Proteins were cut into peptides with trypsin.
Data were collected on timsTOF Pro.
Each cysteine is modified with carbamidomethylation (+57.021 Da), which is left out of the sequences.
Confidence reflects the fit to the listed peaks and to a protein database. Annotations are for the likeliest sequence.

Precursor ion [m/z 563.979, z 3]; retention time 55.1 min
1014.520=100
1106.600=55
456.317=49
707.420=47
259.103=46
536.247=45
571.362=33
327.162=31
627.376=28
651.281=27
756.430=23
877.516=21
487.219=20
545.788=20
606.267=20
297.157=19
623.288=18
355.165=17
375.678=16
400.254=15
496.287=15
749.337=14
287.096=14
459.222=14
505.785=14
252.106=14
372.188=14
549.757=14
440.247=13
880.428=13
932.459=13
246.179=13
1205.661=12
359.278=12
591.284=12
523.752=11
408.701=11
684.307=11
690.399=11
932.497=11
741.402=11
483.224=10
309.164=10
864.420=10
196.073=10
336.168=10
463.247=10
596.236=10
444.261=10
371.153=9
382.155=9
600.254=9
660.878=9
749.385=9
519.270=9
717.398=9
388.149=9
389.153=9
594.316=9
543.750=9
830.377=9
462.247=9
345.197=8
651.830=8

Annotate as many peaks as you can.
246.179 y2; 456.317 y4; 707.420 y6; 877.516 y8; 496.287 y9++; 1106.600 y10; 1205.661 y11; 372.188 b4; 690.399 y6-NH3; 355.165 b4-NH3; 259.103 internal-GNS; 287.096 internal-DNG; 462.247 internal-IHNP

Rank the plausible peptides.
  IGNSLVDNGIHNPLVK 99%

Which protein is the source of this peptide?
Si:ch211-215k15.4 (LOC110514368, A0A8C7VCQ3, Oncorhynchus mykiss), residues 136 to 151 (other genes whose proteins hold it: 1).

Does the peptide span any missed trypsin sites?
Count: 0.

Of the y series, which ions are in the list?
y2, y4, y6, y8, y9, y10 and y11.

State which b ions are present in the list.
b4.